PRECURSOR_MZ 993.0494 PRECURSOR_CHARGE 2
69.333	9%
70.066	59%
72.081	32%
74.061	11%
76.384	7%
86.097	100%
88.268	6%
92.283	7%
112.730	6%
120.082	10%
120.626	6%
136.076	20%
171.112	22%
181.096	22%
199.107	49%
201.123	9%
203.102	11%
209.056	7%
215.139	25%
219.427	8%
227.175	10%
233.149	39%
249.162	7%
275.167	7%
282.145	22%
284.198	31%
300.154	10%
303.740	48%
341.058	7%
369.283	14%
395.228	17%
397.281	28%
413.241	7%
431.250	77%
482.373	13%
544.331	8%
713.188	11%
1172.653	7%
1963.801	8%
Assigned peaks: y2 +TL at 233.149, y4 +PT at 431.250, y5 +L at 544.331, b2 +LG at 171.112, b3 +L at 284.198, b4 +I at 397.281, y2-18 at 215.139, y4-18 at 413.241, a4 at 369.283, internal PT-18 at 181.096, internal PT at 199.107, internal TT at 203.102, internal LI at 227.175, internal PTT-18 at 282.145, internal PTT at 300.154, Imm-P at 70.066, Imm-V at 72.081, Imm-T at 74.061, Imm-L/I at 86.097, Imm-Y at 136.076
Top candidate: LGLILPAYNEEEVLPTTL [90%]
Mods: none
Elemental formula: C92H149N19O29
Calculated monoisotopic mass: 1984.0769 Da
Error: +3.7 ppm
Intensity explained: 75%
Cleavages seen: 6 of 17
Precursor neutral mass: 1984.084 Da
Cleavage: one end was not made by the enzyme

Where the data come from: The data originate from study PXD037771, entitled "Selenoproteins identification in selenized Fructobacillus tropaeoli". Organism(s): Fructobacillus tropaeoli. Conditions of this sample: strain: CRL 2034; material: cell-free extract; medium: MRSf; time: 24 h growth; extract: size-exclusion chromatography selenium peak fraction, trypsin digest. Proteins were proteolysed with trypsin. Fragmentation: HCD; instrument: Q Exactive HF.